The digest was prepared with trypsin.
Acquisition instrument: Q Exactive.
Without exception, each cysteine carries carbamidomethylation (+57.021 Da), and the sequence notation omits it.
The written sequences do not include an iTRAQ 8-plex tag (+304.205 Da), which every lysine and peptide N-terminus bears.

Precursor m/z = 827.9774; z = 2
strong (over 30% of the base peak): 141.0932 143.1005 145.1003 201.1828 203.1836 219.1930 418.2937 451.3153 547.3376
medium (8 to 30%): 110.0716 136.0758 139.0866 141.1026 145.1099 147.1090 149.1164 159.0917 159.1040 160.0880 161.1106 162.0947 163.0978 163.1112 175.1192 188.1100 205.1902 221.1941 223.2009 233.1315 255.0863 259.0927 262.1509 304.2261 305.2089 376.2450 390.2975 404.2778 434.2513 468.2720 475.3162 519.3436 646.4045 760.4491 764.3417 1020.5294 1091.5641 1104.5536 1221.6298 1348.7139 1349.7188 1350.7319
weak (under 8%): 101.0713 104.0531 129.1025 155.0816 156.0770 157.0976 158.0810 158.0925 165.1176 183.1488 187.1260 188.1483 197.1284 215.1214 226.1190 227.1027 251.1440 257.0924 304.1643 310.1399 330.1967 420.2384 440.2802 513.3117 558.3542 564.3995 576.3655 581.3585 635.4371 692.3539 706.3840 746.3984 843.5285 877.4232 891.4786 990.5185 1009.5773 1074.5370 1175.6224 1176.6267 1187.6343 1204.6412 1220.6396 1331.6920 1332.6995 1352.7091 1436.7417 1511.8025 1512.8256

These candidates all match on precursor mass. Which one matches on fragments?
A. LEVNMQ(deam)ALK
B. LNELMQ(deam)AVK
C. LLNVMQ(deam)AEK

It is A, LEVNMQ(deam)ALK. The number of matched b and y ions is 11 for A, 3 for B and 3 for C.

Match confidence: good, 90%
Peak assignments: 104.0531 imm M, 305.2089 whole tag, 390.2975 a1, 418.2937 b1, 451.3153 y1, 519.3436 a2, 547.3376 b2, 564.3995 y2, 635.4371 y3, 646.4045 b3, 760.4491 b4, 891.4786 b5, 1020.5294 b6, 1074.5370 b7-17, 1091.5641 b7, 1187.6343 b8-17, 1204.6412 b8, 1220.6396 y8-17